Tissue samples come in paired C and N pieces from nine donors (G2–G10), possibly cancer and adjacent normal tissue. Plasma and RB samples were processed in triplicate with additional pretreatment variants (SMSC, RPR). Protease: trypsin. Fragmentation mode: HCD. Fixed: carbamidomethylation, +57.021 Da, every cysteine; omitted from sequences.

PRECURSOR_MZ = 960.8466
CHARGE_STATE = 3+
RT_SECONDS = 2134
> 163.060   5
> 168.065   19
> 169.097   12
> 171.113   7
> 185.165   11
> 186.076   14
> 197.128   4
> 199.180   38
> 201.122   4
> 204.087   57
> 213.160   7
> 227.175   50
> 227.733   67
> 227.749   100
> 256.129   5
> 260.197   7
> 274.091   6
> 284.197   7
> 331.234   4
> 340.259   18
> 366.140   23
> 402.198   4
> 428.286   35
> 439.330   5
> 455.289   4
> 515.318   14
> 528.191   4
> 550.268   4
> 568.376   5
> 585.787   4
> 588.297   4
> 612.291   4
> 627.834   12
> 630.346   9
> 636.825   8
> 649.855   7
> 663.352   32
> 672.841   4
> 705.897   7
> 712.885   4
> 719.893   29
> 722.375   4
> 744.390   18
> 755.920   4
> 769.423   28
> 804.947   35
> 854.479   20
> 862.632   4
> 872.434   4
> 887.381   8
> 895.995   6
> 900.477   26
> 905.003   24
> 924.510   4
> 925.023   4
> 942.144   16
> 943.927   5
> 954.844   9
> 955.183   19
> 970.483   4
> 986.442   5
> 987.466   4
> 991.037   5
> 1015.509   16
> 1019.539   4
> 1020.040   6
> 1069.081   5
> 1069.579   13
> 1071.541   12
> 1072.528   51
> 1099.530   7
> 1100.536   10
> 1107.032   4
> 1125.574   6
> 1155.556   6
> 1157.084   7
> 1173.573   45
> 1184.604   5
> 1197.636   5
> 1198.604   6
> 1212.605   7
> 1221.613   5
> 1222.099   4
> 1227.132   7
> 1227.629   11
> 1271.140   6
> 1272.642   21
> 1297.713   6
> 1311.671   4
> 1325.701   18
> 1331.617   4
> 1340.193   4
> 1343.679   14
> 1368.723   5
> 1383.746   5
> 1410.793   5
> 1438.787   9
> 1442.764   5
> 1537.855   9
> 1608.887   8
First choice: LIIVEGCQRQGAIVAVTGDGVNDSPALK
P(correct): 99%
Other possibilities: none in contention
Mods: only the fixed ones; Elemental formula: C123H210N36O41S; Calculated monoisotopic mass: 2879.5175 Da; Backbone bonds with an ion: 22 of 27; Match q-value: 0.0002; Observed mass: 2879.518 Da; Stretches of unproven order: G6-R9, L27-K28
Matched peaks:
  260.197 y2 +LK
  331.234 y3 +A
  428.286 y4 +P
  515.318 y5 +S
  630.346 y6 +D
  744.390 y7 +N
  900.477 y9 +GV
  1015.509 y10 +D
  1072.528 y11 +G
  1173.573 y12 +T
  1272.642 y13 +V
  636.825 y13++
  1343.679 y14 +A
  1442.764 y15 +V
  1157.084 y23++
  1221.613 y24++ +E
  1271.140 y25++ +V
  227.175 b2 +LI
  340.259 b3 +I
  439.330 b4 +V
  568.376 b5 +E
  1069.579 b9
  1197.636 b10 +Q
  627.834 b11++ +G
  1325.701 b12 +A
  663.352 b12++
  1438.787 b13 +I
  719.893 b13++
  1537.855 b14 +V
  769.423 b14++
  1608.887 b15 +A
  804.947 b15++
  854.479 b16++ +V
  905.003 b17++ +T
  991.037 b19++ +GD
  1019.539 b20++ +G
  1069.081 b21++ +V
  1227.132 b24++ +NDS
  1155.556 y12-H2O
  1212.605 y24-H2O++
  895.995 b17-H2O++
  924.510 b18-H2O++
  199.180 a2
  1410.793 a13
  954.844 precursor-H2O+++
  169.097 internal PA
  171.113 internal VA
  185.165 internal IV-CO
  201.122 internal VT
  213.160 internal IV
  256.129 internal SPA
  284.197 internal AIV
  455.289 internal IIVE
  955.183 precursor-H2O+++ isotope
  1020.040 b20++ isotope
  1227.629 b24++ isotope